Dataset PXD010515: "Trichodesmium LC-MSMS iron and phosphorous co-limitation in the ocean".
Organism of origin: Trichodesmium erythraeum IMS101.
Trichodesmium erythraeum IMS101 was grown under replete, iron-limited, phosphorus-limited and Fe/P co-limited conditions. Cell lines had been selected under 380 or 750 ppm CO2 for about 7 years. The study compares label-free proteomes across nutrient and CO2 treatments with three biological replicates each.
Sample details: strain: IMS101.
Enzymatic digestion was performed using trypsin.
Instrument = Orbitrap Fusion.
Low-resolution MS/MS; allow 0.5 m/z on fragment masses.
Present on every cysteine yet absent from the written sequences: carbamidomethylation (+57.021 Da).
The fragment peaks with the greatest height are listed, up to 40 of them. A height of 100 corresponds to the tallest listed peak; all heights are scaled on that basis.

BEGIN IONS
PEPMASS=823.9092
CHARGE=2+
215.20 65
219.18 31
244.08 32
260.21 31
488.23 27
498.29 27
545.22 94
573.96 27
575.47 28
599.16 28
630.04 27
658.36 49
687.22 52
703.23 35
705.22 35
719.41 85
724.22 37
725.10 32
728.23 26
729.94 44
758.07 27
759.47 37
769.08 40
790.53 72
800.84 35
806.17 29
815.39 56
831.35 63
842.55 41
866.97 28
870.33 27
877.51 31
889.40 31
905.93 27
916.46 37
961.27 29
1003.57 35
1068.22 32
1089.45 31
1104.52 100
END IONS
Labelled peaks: 260.21 = y2, 488.23 = y4, 545.22 = y5, 658.36 = y6, 759.47 = y7, 1003.57 = y9, 1104.52 = y10, 870.33 = b8-H2O, 215.20 = a2
Ranked matches:
1. LENGETDETIGIDLK | 99%
Modified residues: none | Calculated mass: 1645.8047 Da | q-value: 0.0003 | Protein match: Chaperone protein CcmS domain-containing protein (Tery_0829, Q117T1) | Protein positions: 40-54 | Taxon: Trichodesmium erythraeum | Observed mass: 1645.804 Da